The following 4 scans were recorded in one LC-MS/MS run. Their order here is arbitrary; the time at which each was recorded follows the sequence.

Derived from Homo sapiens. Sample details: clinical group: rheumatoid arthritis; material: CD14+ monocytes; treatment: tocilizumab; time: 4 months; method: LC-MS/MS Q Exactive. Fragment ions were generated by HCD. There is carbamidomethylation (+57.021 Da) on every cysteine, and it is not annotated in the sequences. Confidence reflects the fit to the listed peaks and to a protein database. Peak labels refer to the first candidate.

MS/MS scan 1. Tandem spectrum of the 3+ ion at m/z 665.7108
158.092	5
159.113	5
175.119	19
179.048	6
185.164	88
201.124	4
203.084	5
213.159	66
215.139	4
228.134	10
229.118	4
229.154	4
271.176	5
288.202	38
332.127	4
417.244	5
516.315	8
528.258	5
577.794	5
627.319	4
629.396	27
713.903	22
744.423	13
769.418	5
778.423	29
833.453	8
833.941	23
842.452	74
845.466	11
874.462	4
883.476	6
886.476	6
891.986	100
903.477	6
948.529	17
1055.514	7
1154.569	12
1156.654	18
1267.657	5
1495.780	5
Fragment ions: 175.119 y1, 288.202 y2, 417.244 y3, 516.315 y4, 629.396 y5, 744.423 y6, 845.466 y7, 1156.654 y10, 713.903 y12^2, 778.423 y13^2, 842.452 y14^2, 891.986 y15^2, 948.529 y16^2, 213.159 b2, 158.092 y1-17, 271.176 y2-17, 769.418 y13-18^2, 833.453 y14-18^2, 833.941 y14-17^2, 883.476 y15-17^2, 185.164 a2, 201.124 int(DI-28), 215.139 int(TL), 228.134 int(VQ), 229.118 int(DI)
Proposed peptide: VLVQENRPTLTDIVELR
Certainty: confident, 99%
tR = 63.0 min

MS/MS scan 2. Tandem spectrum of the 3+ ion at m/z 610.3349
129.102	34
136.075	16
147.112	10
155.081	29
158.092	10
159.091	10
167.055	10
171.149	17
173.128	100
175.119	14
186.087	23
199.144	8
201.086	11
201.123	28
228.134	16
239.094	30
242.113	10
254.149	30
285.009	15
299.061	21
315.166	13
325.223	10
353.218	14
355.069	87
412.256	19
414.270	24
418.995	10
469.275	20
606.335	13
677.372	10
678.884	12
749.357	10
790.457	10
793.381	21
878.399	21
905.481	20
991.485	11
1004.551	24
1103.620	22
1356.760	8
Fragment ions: 147.112 y1, 412.256 y4, 469.275 y5, 606.335 y6, 677.372 y7, 790.457 y8, 905.481 y9, 1004.551 y10, 1103.620 y11, 1356.760 y14, 678.884 y14^2, 201.123 b2, 315.166 b3, 129.102 y1-18, 173.128 a2, 242.113 int(SPG), 254.149 int(PGV), 353.218 int(PGVV)
Proposed peptide: SINASPGVVVDIAHGPPAK
Certainty: confident, 99%
tR = 44.6 min

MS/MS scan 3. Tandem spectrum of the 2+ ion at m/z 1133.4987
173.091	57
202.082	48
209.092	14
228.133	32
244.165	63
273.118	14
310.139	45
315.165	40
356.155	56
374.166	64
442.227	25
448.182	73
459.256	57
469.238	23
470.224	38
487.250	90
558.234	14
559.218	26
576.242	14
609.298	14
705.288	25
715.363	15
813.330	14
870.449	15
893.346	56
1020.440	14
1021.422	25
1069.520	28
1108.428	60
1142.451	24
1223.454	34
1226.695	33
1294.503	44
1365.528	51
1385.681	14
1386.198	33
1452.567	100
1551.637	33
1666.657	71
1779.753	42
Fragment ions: 448.182 y3, 576.242 y4, 705.288 y5, 893.346 y7, 1021.422 y8, 1108.428 y9, 1223.454 y10, 1294.503 y11, 1365.528 y12, 1452.567 y13, 1551.637 y14, 1666.657 y15, 1779.753 y16, 173.091 b2, 374.166 b4, 487.250 b5, 715.363 b7, 558.234 y4-18, 559.218 y4-17, 356.155 b4-18, 469.238 b5-18, 470.224 b5-17, 459.256 a5, 202.082 int(SN), 228.133 int(NI), 273.118 int(ASN), 315.165 int(SNI)
Proposed peptide: TASNIIDVSAADSQGMEQHEY
Certainty: confident, 99%
tR = 56.2 min

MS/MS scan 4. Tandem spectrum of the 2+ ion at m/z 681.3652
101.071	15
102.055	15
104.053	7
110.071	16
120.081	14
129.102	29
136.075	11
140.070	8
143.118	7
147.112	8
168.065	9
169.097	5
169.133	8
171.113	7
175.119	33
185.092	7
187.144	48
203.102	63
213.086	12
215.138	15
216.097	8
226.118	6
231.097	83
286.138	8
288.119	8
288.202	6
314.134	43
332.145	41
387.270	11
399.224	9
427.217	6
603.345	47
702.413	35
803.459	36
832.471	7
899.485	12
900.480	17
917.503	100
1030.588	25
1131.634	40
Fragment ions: 175.119 y1, 288.202 y2, 387.270 y3, 603.345 y5, 702.413 y6, 803.459 y7, 917.503 y8, 1030.588 y9, 1131.634 y10, 231.097 b2, 332.145 b3, 899.485 y8-18, 900.480 y8-17, 213.086 b2-18, 314.134 b3-18, 427.217 b4-18, 203.102 a2, 187.144 int(TI-28), 215.138 int(TI), 216.097 int(NT), 102.055 Imm-E
Proposed peptide: TETINTVSEVIR
Certainty: confident, 99%
tR = 45.0 min